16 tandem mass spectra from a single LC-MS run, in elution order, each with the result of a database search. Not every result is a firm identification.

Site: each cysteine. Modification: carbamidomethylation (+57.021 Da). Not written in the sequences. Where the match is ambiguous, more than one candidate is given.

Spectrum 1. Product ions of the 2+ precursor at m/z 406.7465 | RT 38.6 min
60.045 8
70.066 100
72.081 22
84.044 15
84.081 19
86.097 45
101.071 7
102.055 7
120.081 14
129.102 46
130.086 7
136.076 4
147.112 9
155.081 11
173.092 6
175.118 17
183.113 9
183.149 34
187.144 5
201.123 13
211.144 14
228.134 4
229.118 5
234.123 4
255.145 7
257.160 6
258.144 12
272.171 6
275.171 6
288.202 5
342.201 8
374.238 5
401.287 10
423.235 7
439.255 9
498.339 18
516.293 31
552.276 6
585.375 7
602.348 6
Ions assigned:
* 70.066 = P immonium
* 129.102 = y1-H2O
* 86.097 = L/I immonium
* 183.149 = a2
* 72.081 = V immonium
* 84.081 = K-NH3 immonium
* 84.044 = Q-NH3 immonium
* 211.144 = b2
* 201.123 = internal LD-CO
* 258.144 = y2-NH3
* 439.255 = b4
* 147.112 = y1
* 342.201 = internal LLD
* 101.071 = Q immonium
* 130.086 = y1-NH3
* 257.160 = y2-H2O
* 602.348 = y5
* 275.171 = y2
* 374.238 = y3
* 229.118 = internal LD
* 228.134 = internal VQ
Best candidate: PLLDVQK, 60%; else something else, 40%

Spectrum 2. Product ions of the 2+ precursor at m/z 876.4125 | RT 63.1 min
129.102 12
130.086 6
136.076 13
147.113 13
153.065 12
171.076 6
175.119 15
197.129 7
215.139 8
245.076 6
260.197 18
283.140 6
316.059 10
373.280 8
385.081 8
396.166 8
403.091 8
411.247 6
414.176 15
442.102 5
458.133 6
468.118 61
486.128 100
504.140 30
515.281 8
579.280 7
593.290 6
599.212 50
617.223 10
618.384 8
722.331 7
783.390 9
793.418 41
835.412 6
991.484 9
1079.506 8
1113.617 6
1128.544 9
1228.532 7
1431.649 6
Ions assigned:
* 793.418 = y7
* 175.119 = y1
* 136.076 = Y immonium
* 1128.544 = y10-CH4SO
* 991.484 = y9-CH4SO
* 283.140 = b3
Best candidate: GPQLYHM[Oxidation]DPSGTYIR selected as M+1, 40%; else something else, 60%

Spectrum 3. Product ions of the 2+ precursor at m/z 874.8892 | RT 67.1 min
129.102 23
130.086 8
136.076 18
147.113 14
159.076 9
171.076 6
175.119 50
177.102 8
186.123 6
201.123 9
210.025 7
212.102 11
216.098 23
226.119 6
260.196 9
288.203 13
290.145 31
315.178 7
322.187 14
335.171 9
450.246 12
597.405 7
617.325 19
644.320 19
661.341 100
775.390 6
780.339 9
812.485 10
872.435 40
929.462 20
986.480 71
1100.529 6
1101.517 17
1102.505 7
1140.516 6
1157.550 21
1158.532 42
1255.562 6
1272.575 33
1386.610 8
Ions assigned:
* 661.341 = y5
* 986.480 = y9
* 175.119 = y1
* 1158.532 = y11
* 872.435 = y7
* 1272.575 = y12
* 216.098 = b3
* 929.462 = y8
* 644.320 = y5-NH3
* 1101.517 = y10
* 322.187 = y2
* 450.246 = y3
* 212.102 = internal PN
* 159.076 = b2
* 1386.610 = y13
* 775.390 = y6
Best candidate: TGGFNNGN[Deamidated]GGPNPNQFR, 75%; else TGGFNN[Deamidated]GNGGPNPNQFR, 25%

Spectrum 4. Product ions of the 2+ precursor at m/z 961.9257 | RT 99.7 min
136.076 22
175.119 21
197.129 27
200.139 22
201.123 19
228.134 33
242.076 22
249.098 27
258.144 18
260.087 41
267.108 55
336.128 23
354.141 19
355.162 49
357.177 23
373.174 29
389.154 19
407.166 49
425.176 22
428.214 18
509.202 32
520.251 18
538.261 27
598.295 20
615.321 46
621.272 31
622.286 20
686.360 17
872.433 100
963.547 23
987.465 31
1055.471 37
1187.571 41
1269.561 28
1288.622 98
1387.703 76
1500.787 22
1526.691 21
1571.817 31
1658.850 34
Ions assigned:
* 136.076 = Y immonium
* 175.119 = y1
* 520.251 = y5
Best candidate: DECYSLM[Oxidation]GKRFSSGNR, 35%; else something else, 65%

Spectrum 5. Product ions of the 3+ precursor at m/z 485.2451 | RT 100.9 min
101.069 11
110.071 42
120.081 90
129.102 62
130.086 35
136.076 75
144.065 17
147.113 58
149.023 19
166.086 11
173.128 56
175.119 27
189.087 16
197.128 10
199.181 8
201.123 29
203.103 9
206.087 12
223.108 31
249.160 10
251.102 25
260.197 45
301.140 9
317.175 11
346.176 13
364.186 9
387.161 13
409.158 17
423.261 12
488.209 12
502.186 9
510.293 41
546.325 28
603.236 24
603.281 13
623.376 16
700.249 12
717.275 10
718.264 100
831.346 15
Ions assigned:
* 718.264 = b6
* 136.076 = Y immonium
* 129.102 = y1-H2O
* 147.113 = y1
* 173.128 = internal IS-CO
* 260.197 = y2
* 510.293 = y4
* 130.086 = y1-NH3
* 223.108 = internal SY-CO
* 201.123 = internal IS
* 251.102 = internal SY
* 603.236 = b5
* 623.376 = y5
* 189.087 = a2
* 831.346 = b7
* 346.176 = internal ISY-H2O
* 387.161 = internal DRN[Deamidated]
* 488.209 = b4
* 423.261 = y3
* 700.249 = b6-H2O
* 364.186 = internal ISY
* 502.186 = internal DRN[Deamidated]D
Best candidate: DTDRN[Deamidated]DIISYLK, 98%
Order not shown by the fragments: D1-R4

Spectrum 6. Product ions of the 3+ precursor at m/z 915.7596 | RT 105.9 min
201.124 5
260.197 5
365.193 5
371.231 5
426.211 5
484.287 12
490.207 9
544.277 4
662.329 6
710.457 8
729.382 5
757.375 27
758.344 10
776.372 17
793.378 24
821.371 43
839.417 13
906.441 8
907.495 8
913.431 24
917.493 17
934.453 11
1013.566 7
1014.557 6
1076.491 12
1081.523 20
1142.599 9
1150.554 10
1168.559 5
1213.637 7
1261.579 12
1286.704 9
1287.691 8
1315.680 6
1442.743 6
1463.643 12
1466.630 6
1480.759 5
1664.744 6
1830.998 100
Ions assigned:
* 821.371 = b7
* 757.375 = b7-CH4SO
* 793.378 = a7
* 913.431 = y7
* 1081.523 = b9
* 776.372 = y6
* 1076.491 = y8
* 1463.643 = y12
* 1261.579 = y10
* 934.453 = b8
* 1150.554 = b10-H2O
* 490.207 = b4
* 662.329 = y5
* 426.211 = b4-CH4SO
* 1168.559 = b10
Best candidate: RGEM[Oxidation]PPHIFSISDNAYHNMLQDR selected as M+1, 99%
Order not shown by the fragments: R1-M4, P5-H7, S12-D13, N14-A15, M19-R23

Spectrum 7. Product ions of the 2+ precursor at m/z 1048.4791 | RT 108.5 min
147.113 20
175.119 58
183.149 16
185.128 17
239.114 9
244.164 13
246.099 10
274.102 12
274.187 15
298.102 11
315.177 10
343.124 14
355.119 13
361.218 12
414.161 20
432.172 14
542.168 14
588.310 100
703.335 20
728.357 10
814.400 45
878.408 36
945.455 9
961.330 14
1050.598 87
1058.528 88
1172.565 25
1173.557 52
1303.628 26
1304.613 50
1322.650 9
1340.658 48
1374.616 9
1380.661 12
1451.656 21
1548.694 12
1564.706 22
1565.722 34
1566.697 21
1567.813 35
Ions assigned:
* 588.310 = y5
* 1058.528 = y10
* 175.119 = y1
* 1173.557 = y11
* 1565.722 = y14
* 1451.656 = y13
* 703.335 = y6
* 414.161 = b5-H2O
* 274.187 = y2
* 432.172 = b5
* 343.124 = b4-H2O
* 274.102 = internal ASD
* 1548.694 = y14-NH3
Best candidate: SASDAVNFMN[Deamidated]GGQIDGQEVR, 85%; else something else, 15%
Order not shown by the fragments: S1-A5, F8-M9, G11-I14, G16-E18

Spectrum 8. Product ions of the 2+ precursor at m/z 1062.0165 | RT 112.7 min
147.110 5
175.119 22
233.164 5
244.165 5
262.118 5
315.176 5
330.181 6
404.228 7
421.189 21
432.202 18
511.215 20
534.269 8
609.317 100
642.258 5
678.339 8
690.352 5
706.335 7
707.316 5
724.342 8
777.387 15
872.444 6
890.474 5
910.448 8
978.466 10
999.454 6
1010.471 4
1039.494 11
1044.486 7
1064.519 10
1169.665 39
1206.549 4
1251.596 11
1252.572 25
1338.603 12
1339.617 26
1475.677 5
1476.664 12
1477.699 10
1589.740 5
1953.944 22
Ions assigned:
* 1339.617 = y11 isotope
* 175.119 = y1
* 421.189 = b3
* 432.202 = y3
* 1338.603 = y11
* 1251.596 = y10
* 1039.494 = y8
* 534.269 = b4
* 910.448 = y7
* 1475.677 = y12
* 233.164 = a2
Best candidate: LFCILHSPDELHVEPCR selected as M+1, 99%
Order not shown by the fragments: L1-C3, P8-D9, L11-E14, P15-C16

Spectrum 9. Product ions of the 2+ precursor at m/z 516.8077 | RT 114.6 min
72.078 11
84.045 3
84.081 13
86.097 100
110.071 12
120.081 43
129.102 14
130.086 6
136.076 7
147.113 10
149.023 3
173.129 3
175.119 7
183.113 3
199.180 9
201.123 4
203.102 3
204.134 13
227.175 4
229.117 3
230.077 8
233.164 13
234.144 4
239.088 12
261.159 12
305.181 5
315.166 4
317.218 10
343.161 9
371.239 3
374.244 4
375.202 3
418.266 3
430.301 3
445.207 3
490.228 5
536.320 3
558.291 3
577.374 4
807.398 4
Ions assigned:
* 86.097 = L/I immonium
* 120.081 = F immonium
* 129.102 = y1-H2O
* 233.164 = internal IF-CO
* 84.081 = K-NH3 immonium
* 204.134 = y2
* 261.159 = internal IF
* 147.113 = y1
* 317.218 = y3
* 199.180 = internal II-CO
* 343.161 = b3
* 230.077 = internal N[Deamidated]N
* 130.086 = y1-NH3
* 490.228 = internal N[Deamidated]NIF
* 201.123 = a2
* 315.166 = a3
* 374.244 = internal IFI
* 227.175 = internal II
* 577.374 = y5
* 430.301 = y4
* 229.117 = b2
* 375.202 = internal NIF
Best candidate: LN[Deamidated]NIFIIGK, 95%
Order not shown by the fragments: L1-N2

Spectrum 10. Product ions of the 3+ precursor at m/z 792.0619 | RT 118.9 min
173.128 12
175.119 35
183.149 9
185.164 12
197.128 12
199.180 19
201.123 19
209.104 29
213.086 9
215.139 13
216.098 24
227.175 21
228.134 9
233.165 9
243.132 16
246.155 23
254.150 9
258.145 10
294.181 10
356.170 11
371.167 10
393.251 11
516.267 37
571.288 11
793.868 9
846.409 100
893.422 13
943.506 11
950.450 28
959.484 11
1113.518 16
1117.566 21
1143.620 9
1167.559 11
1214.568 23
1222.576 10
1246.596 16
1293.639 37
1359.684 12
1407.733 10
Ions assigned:
* 1293.639 = y11
* 175.119 = y1
* 209.104 = b2
* 356.170 = b3
Best candidate: AHFFAGQAHLGLNQYEEALTR selected as M+1, 45%; else something else, 55%

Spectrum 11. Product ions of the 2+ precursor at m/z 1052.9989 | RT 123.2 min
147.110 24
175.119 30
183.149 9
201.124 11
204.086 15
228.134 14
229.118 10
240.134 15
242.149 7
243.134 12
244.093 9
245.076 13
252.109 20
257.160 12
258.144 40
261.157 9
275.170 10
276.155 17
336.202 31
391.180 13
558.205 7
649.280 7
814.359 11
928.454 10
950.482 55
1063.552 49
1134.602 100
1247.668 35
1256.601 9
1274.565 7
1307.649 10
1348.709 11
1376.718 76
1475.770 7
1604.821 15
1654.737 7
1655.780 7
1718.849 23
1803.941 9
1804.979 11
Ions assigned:
* 258.144 = y2-H2O
* 336.202 = b3
* 147.110 = y1
* 276.155 = y2
* 391.180 = y3
* 814.359 = y6
* 649.280 = y5-H2O
Best candidate: VVHNSFSNYQLFEFDEK selected as M+2, 80%; else something else, 20%

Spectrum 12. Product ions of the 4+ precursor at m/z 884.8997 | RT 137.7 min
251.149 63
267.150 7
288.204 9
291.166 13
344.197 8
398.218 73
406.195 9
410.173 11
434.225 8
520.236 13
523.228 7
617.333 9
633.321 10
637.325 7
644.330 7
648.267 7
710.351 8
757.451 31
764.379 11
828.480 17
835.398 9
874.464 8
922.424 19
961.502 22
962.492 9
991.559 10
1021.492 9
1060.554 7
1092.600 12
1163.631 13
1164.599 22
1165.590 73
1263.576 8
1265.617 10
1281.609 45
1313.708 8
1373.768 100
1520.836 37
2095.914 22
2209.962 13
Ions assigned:
* 1281.609 = y12
* 922.424 = y9
* 520.236 = y5
* 291.166 = y3
* 2209.962 = y20
* 633.321 = y6
* 835.398 = y8
* 617.333 = b6-H2O
* 406.195 = y4
* 1021.492 = y10
Best candidate: GLAVFFDTYANQN[Deamidated]GEHSHEHPYVSAMINDGSK, 75%; else GLAVFFDTYAN[Deamidated]QNGEHSHEHPYVSAMINDGSK, 10%; else something else, 15%

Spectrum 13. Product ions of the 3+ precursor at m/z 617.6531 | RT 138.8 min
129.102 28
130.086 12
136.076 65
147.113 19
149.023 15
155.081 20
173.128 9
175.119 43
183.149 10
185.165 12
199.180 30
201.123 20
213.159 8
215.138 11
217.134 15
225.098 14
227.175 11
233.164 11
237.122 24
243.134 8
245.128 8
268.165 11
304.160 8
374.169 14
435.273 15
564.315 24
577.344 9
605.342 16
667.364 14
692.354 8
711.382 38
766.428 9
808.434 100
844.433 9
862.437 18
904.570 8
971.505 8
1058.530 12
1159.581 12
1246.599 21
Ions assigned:
* 808.434 = y6
* 136.076 = Y immonium
* 175.119 = y1
* 711.382 = y5
* 199.180 = internal IL-CO
* 564.315 = y4
* 1246.599 = y10
* 155.081 = b2
* 201.123 = internal LS
* 862.437 = b9-H2O
* 605.342 = b6
* 435.273 = y3
* 217.134 = internal PF-CO
* 374.169 = internal PFE
* 225.098 = internal SH
* 1159.581 = y9
* 1058.530 = y8
* 268.165 = b3
* 227.175 = internal IL
* 173.128 = internal LS-CO
* 577.344 = a6
* 245.128 = internal PF
* 971.505 = y7
Best candidate: PGILSHSTSYPFEFLR, 99%
Order not shown by the fragments: P1-G2, L4-H6, F14-L15

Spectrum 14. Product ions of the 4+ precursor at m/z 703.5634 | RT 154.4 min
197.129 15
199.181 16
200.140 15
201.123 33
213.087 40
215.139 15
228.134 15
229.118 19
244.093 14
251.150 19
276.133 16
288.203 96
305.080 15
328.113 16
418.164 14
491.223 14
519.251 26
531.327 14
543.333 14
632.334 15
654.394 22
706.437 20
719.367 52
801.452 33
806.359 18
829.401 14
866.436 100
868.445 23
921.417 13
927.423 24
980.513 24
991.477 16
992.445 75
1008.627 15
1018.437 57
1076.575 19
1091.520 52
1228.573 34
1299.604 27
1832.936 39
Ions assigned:
* 288.203 = y2
* 992.445 = y8
* 1091.520 = y9
* 1228.573 = y10
* 1299.604 = y11
* 328.113 = internal DPD
* 531.327 = y4
* 921.417 = y7
Best candidate: GLWCDPDINEFYAHVADCDKDLR selected as M+2, 45%; else GLWCDPDIN[Deamidated]EFYAHVADCDKDLR selected as M+1, 45%

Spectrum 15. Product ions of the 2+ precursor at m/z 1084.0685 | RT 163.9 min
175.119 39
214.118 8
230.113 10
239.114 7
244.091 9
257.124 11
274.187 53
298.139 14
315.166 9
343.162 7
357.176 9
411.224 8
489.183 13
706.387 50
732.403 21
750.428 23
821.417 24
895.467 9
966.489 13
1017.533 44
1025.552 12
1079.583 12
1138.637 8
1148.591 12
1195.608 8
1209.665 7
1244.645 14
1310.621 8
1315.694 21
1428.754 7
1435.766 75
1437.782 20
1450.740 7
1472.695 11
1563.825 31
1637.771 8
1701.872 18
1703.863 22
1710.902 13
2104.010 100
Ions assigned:
* 1435.766 = y12
* 175.119 = y1
* 1563.825 = y14
* 750.428 = y6
* 298.139 = internal APE
* 1710.902 = y15
* 1025.552 = y8
* 315.166 = a4
* 357.176 = internal GGEL
* 244.091 = internal GGE
* 411.224 = internal PEAL
* 214.118 = b3
* 1138.637 = y9
* 343.162 = b4
* 1209.665 = y10
Best candidate: VGGELFGAPEALFQPHLIDR selected as M+1, 99%
Order not shown by the fragments: V1-G3, G7-A8, P9-E10, F13-Q14, P15-D19

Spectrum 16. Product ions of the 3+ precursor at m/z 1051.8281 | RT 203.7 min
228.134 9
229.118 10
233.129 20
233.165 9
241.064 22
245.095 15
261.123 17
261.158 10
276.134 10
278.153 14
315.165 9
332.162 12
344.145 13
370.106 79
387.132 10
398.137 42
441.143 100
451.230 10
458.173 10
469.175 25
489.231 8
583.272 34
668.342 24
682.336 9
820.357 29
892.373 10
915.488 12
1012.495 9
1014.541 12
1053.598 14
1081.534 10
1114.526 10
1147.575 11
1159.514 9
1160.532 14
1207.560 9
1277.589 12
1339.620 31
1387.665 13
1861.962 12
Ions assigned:
* 583.272 = y5
* 1339.620 = y23-NH3++
* 1277.589 = b11
* 315.165 = y3-H2O
* 1159.514 = y10
* 682.336 = y6
Best candidate: ALLCPTMFDLDPYVIPM[Oxidation]SFDQVSYEGK selected as M+1, 55%; else something else, 45%

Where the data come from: Organism(s): Schistosoma mansoni. Sample details: material: male head; time: adult, 45 days after mouse infection; sex: male. The sample was digested using trypsin.